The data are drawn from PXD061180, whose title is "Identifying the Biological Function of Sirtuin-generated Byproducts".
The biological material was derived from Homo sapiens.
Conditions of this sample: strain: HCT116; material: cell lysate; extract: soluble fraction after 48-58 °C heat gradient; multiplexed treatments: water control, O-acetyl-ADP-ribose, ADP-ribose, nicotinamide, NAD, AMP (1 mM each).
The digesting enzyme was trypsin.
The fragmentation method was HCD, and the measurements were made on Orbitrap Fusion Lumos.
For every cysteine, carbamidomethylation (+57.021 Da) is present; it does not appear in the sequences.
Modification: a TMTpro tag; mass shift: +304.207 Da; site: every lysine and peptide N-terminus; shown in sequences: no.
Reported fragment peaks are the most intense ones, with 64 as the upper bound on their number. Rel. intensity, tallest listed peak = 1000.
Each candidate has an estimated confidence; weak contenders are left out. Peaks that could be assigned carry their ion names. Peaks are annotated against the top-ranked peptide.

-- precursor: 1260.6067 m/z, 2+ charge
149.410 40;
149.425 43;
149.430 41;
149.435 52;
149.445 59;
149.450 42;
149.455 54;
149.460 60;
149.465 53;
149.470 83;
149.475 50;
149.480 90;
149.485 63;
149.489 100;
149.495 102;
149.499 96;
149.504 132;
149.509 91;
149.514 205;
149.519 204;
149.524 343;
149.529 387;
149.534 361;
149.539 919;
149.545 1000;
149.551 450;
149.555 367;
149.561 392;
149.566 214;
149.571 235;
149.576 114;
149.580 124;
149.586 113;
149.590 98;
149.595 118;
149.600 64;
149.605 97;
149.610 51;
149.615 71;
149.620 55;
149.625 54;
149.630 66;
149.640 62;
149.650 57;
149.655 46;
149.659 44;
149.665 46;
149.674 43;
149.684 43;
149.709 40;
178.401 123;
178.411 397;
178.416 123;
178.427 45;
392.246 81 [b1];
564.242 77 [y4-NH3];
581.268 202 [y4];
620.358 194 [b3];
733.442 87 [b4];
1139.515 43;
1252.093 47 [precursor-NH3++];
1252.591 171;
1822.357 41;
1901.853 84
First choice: SLDLFNCEVTNLNDYREN, about even, 60%; something else, about even, 40%
Neutral mass: 2519.199 Da